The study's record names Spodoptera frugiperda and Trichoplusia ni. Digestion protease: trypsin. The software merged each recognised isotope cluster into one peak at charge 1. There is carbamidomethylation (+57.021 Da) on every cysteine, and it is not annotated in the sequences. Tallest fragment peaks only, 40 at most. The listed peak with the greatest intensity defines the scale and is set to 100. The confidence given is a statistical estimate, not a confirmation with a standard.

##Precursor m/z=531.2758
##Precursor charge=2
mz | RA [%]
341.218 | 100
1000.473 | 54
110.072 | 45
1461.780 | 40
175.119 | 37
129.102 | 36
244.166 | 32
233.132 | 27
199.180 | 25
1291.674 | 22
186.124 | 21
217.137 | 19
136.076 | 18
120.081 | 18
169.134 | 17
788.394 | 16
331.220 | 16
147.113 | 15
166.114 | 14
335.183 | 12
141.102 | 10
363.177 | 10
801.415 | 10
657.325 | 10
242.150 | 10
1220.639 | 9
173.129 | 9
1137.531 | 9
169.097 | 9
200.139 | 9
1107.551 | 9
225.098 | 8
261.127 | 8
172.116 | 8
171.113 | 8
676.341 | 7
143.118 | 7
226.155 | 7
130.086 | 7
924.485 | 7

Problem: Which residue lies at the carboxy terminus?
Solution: K (lysine).

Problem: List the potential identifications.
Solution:
  M[+15.9949]LDTMLPPK (90%)

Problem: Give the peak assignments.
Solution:
129.102 y_1-H2O
130.086 y_1-NH3
147.113 y_1
226.155 y_2-H2O
233.132 a_2
244.166 y_2
261.127 b_2
335.183 y_6-NH3 2+
341.218 y_3
657.325 b_6-CH4SO
801.415 y_7